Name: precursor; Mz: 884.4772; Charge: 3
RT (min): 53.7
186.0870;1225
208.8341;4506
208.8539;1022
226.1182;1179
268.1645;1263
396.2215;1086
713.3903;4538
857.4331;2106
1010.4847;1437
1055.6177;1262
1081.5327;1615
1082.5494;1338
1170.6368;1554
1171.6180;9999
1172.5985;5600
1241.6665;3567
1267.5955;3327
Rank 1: ANPLKFDAPQLATLPDVFPNGLANK (confidence 60%); else something else (confidence 40%)
Marked peaks:
186.0870;1225 [b2+]
208.8341;4506 [?]
208.8539;1022 [?]
226.1182;1179 [?]
268.1645;1263 [?]
396.2215;1086 [b4+]
713.3903;4538 [y7+]
857.4331;2106 [b8+]
1010.4847;1437 [?]
1055.6177;1262 [?]
1081.5327;1615 [?]
1082.5494;1338 [b10+]
1170.6368;1554 [?]
1171.6180;9999 [y11+]
1172.5985;5600 [?]
1241.6665;3567 [?]
1267.5955;3327 [?]

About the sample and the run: The biological material was derived from Amycolatopsis mediterranei S699. Experimental condition: material: cells. Protein cleavage by trypsin. Measurements were performed with Q Exactive as the instrument.